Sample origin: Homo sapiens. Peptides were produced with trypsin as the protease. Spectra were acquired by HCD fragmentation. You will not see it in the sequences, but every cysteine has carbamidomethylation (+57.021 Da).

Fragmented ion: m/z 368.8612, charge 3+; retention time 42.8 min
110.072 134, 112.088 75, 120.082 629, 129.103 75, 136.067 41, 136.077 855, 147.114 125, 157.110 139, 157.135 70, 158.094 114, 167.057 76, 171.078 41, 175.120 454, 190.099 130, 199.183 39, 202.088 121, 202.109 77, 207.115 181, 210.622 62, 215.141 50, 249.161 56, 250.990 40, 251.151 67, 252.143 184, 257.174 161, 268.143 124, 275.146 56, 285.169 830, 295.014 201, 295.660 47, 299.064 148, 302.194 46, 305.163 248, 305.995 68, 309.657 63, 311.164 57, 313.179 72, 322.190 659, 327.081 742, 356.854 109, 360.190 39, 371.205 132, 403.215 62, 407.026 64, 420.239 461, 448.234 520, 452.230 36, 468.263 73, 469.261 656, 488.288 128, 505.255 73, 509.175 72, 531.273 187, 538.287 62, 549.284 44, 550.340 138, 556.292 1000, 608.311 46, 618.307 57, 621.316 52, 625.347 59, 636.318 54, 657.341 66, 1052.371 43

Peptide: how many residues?
8 residues.

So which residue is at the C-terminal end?
Arginine, i.e. R.

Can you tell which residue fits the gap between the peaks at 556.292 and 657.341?
It works out to 101.049, which fits threonine (T) (residue mass 101.048).

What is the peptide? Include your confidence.
- RQYTSFFR (0.99)

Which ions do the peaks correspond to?
- y4, 556.29
- Y immonium, 136.08
- b2, 285.17
- y2, 322.19
- y3, 469.26
- F immonium, 120.08
- b3, 448.23
- a3, 420.24
- y1, 175.12
- y2-NH3, 305.16
- b4-H2O, 531.27
- a2, 257.17
- y1-H2O, 157.11
- b2-NH3, 268.14
- y1-NH3, 158.09
- R-NH3 immonium, 112.09
- y5, 657.34
- b5-H2O^2+, 309.66
- y4-H2O, 538.29
- b5-H2O, 618.31
- b4^2+, 275.15
- b5, 636.32
- b4, 549.28
- y3-NH3, 452.23